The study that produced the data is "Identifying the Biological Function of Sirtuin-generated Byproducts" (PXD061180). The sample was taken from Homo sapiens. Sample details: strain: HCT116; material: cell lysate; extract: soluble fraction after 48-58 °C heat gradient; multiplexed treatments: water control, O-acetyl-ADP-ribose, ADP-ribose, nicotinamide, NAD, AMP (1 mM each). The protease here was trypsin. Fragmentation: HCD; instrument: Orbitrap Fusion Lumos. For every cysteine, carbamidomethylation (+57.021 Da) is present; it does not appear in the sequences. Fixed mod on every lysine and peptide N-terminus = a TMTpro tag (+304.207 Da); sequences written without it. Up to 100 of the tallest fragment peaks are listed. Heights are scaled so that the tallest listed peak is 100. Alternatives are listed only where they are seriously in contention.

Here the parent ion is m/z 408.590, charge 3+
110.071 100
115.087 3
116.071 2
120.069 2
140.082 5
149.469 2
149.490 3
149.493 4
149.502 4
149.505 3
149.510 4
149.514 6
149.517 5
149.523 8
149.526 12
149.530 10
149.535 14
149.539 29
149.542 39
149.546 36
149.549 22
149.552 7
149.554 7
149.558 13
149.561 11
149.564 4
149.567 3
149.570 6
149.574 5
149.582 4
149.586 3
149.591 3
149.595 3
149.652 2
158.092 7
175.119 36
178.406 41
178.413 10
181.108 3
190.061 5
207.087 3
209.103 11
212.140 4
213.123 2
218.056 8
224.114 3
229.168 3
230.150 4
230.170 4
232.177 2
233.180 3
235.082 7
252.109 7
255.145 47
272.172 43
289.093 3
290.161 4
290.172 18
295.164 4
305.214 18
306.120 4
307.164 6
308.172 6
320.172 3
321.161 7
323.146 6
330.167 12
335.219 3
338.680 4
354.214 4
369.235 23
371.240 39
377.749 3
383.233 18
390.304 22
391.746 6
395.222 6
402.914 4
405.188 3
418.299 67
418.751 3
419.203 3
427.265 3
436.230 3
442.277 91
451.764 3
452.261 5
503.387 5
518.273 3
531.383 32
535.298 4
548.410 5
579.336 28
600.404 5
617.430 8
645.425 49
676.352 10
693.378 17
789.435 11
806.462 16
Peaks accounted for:
- y1 +R, 175.119
- y2 +P, 272.172
- y3 +V, 371.240
- y4 +A, 442.277
- y5 +H, 579.336
- y5^2, 290.172
- y6 +N, 693.378
- y7 +L, 806.462
- b1 +L, 418.299
- b2 +L, 531.383
- b3 +N, 645.425
- b4^2 +H, 391.746
- b5^2 +A, 427.265
- y1-NH3, 158.092
- y2-NH3, 255.145
- y3-NH3, 354.214
- y6-NH3, 676.352
- y6-NH3^2, 338.680
- y7-NH3, 789.435
- y7-NH3^2, 395.222
- b4-NH3^2, 383.233
- b5-NH3^2, 418.751
- a1, 390.304
- a2, 503.387
- a3, 617.430
- precursor-NH3^3, 402.914
- HA-CO internal, 181.108
- HA internal, 209.103
- NH-CO internal, 224.114
- NH internal, 252.109
- HAV internal, 308.172
- NHA internal, 323.146
- LNHA internal, 436.230
- imm(H), 110.071
- whole tag, 305.214
Leading candidate: LLNHAVPR, probability 99%
Molecular formula: C49[13C]7H95N15[15N]2O13
Calculated monoisotopic mass: 1222.7471 Da
Bonds covered: 7 of 7
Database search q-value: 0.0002
Protein match: Nucleic acid dioxygenase ALKBH1 (ALKBH1, Q13686)
Species: Homo sapiens
Neutral mass: 1222.748 Da
Residues the ladder does not order: none